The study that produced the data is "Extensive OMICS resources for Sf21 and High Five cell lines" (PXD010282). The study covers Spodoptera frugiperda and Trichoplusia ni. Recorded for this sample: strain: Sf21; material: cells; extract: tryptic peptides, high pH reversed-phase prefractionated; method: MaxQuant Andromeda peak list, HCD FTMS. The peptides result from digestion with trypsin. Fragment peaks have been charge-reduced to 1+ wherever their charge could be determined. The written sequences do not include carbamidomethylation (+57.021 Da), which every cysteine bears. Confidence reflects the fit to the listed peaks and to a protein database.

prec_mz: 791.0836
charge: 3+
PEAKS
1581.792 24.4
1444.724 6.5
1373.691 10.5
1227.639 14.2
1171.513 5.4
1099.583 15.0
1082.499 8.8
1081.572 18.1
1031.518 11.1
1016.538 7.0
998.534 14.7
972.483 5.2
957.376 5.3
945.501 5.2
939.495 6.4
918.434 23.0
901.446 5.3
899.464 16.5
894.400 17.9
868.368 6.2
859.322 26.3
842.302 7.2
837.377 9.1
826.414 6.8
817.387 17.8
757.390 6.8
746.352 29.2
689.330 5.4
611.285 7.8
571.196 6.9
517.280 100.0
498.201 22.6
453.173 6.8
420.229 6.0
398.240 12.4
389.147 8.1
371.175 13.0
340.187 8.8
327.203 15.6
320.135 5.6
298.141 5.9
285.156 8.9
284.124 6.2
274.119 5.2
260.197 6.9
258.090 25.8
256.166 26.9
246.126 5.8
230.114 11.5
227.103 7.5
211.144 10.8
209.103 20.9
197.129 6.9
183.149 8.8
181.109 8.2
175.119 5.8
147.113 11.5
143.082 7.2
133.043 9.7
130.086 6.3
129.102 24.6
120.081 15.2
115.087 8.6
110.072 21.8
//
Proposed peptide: AAIAAKPEM(ox)VTQILTAGGDPCIK
Assignment confidence: confident
Modifications: oxidation on M9
Calculated mass: 2370.2287 Da
Mass error: +0.1 ppm
Explained intensity: 56%
Fragment annotation: 115.087 (a2), 129.102 (y1-18), 130.086 (y1-17), 133.043 (immonium C(cam)), 143.082 (b2), 147.113 (y1), 227.103 (internal PE), 230.114 (internal TQ), 256.166 (b3), 258.090 (internal PC), 260.197 (y2), 327.203 (b4), 371.175 (internal PCI), 398.240 (b5), 420.229 (y3), 517.280 (y4), 689.330 (y6), 746.352 (y7), 817.387 (y8), 899.464 (b9), 918.434 (y9), 998.534 (b10), 1031.518 (y10), 1081.572 (b11-18), 1099.583 (b11), 1227.639 (b12)